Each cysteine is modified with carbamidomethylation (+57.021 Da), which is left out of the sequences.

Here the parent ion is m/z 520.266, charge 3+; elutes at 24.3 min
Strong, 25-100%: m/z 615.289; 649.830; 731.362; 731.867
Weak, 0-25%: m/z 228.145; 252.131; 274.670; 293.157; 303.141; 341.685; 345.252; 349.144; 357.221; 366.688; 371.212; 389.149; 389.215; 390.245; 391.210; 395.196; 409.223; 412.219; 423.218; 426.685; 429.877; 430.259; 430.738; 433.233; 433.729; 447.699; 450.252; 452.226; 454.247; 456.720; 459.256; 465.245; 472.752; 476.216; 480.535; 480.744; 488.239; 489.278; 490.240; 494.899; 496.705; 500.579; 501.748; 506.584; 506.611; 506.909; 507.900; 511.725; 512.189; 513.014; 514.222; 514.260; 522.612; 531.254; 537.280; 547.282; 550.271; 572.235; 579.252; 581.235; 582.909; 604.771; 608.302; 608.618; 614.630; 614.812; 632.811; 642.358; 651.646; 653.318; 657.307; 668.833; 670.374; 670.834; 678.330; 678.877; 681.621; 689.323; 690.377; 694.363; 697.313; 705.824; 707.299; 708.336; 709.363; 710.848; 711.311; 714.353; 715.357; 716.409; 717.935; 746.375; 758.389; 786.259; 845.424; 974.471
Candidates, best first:
  PYARPPYVYGGYR | 99%
PTMs: none; Formula: C75H103N19O18; Theoretical neutral mass: 1557.7728 Da; Share of listed intensity explained: 45%; Backbone bonds with an ion: 8 of 12; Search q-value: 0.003; Neutral mass: 1557.776 Da; Residues the ladder does not order: A3-P5, G11-R13
What each peak is:
y3+ +GYR	395.196
y4+ +G	452.226
y5+ +Y	615.289
y6+ +V	714.353
y8+ +PY	974.471
y11++ +ARP	649.830
y12++ +Y	731.362
b5++	293.157
b6++ +P	341.685
b7+ +Y	845.424
b7++	423.218
b8++ +V	472.752
y6-NH3+	697.313
precursor-H2O+++	514.260
y12++ isotope	731.867

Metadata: The specimen is from Flavobacterium sp. F52. The sample: strain: DSM2064 (UW101); material: whole cells; medium: minimal A medium with xyloglucan. Proteins were subjected to digestion with trypsin. The experiment used Orbitrap Fusion as its mass spectrometer.